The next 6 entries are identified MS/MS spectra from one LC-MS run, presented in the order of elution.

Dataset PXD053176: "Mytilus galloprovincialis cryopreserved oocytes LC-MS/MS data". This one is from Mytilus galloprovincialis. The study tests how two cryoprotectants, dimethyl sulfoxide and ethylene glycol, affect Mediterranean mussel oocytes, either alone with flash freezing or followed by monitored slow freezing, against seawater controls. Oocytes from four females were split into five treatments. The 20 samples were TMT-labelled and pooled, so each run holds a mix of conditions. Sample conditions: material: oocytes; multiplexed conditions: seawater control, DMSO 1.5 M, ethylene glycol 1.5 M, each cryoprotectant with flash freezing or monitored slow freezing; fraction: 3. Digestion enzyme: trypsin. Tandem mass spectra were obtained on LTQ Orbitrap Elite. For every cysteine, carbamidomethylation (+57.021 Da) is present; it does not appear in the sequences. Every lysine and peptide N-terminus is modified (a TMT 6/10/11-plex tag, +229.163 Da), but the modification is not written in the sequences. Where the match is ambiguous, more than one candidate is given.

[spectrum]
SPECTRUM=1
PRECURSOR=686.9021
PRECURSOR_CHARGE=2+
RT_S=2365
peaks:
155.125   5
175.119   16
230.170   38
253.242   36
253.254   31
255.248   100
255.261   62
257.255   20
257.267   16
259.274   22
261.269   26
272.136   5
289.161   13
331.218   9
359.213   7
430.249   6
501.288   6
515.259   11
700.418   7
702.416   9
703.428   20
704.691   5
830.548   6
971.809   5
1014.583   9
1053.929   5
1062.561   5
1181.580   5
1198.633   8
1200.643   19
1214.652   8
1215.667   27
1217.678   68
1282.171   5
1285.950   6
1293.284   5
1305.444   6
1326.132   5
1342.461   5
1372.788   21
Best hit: EAAKPENR
Probability correct: 0.90
Interpreted peaks: y1 +R at 175.119, y2 +N at 289.161, y4 +PE at 515.259, y7 +AAK at 1014.583, b1 +E at 359.213, b2 +A at 430.249, b3 +A at 501.288, y2-NH3 at 272.136, a1 at 331.218, precursor at 1372.788, tag ion at 230.170

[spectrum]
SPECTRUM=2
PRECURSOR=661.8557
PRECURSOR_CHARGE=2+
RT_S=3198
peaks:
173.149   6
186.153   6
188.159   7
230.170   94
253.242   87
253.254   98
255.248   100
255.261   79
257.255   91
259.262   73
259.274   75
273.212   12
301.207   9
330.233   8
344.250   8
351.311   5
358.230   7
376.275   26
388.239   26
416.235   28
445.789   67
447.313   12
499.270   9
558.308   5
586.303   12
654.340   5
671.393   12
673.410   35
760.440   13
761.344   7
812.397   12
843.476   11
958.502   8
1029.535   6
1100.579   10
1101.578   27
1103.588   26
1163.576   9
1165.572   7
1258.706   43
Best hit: ADM[Oxidation]SPEAK
Probability correct: 0.90
Interpreted peaks: y1 +K at 376.275, y2 +A at 447.313, y4 +PE at 673.410, y5 +S at 760.440, b1 +A at 301.207, b2 +D at 416.235, y6-CH4SO at 843.476, y7-CH4SO at 958.502, b3-CH4SO at 499.270, b4-CH4SO at 586.303, b6-CH4SO at 812.397, a1 at 273.212, a2 at 388.239, tag ion at 230.170

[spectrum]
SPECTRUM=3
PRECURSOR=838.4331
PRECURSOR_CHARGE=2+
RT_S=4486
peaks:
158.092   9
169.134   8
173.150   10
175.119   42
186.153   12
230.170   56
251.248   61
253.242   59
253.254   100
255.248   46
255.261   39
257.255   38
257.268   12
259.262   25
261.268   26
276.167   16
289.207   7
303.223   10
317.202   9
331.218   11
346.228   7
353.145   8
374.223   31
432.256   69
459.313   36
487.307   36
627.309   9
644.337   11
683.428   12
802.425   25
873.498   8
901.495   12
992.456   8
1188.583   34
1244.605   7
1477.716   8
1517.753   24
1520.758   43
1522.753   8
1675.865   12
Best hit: TTQGQGVMPDGTVR
Probability correct: 0.90
Interpreted peaks: y1 +R at 175.119, y4 +GTV at 432.256, y6 +PD at 644.337, b1 +T at 331.218, b6 at 802.425, b7 +V at 901.495, b10 +MPD at 1244.605, y1-NH3 at 158.092, y6-NH3 at 627.309, a1 at 303.223, a7 at 873.498, precursor at 1675.865, tag ion at 230.170

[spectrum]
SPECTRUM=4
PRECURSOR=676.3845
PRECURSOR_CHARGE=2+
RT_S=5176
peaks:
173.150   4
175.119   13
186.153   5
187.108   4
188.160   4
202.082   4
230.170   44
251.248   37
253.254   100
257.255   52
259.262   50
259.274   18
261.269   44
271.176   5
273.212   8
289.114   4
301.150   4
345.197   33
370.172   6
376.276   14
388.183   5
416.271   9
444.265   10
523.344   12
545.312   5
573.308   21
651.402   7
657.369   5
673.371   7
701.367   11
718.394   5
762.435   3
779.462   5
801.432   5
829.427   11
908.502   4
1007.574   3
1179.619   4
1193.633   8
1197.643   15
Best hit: DVEQQFK
Probability correct: 0.99
Interpreted peaks: y1 +K at 376.276, y2 +F at 523.344, y3 +Q at 651.402, y4 +Q at 779.462, y5 +E at 908.502, y6 +V at 1007.574, b1 +D at 345.197, b2 +V at 444.265, b3 +E at 573.308, b4 +Q at 701.367, b5 +Q at 829.427, y4-NH3 at 762.435, a2 at 416.271, a3 at 545.312, a4 at 673.371, a5 at 801.432, tag ion at 230.170

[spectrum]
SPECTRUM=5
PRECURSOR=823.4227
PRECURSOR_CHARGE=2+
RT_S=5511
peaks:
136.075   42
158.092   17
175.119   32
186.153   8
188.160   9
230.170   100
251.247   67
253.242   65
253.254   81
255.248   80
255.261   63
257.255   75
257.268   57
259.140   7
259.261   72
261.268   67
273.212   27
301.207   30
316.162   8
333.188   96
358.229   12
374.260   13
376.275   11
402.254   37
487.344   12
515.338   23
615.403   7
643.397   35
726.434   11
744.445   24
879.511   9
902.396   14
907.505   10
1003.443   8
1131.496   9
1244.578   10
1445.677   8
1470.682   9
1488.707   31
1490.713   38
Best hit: ATLQTYYGADGTR
Probability correct: 0.99
Interpreted peaks: y1 +R at 175.119, y3 +GT at 333.188, y8 at 902.396, y9 +T at 1003.443, y10 +Q at 1131.496, y11 +L at 1244.578, b1 +A at 301.207, b2 +T at 402.254, b3 +L at 515.338, b4 +Q at 643.397, b5 +T at 744.445, b6 +Y at 907.505, y1-NH3 at 158.092, y2-NH3 at 259.140, y3-NH3 at 316.162, b5-H2O at 726.434, a1 at 273.212, a2 at 374.260, a3 at 487.344, a4 at 615.403, a6 at 879.511, imm(Y) at 136.075, tag ion at 230.170

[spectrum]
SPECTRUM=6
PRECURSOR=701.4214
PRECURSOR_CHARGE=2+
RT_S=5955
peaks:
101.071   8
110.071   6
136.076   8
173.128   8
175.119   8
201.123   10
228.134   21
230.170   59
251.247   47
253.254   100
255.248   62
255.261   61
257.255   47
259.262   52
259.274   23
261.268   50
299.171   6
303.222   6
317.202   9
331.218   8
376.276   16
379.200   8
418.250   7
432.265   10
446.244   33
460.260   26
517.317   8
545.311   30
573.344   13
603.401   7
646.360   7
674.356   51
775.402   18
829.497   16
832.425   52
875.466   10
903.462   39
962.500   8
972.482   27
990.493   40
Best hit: TELPENLK
Probability correct: 0.90
Interpreted peaks: y1 +K at 376.276, y3 +NL at 603.401, y5 +PE at 829.497, b1 +T at 331.218, b2 +E at 460.260, b3 +L at 573.344, a1 at 303.222, a2 at 432.265, tag ion at 230.170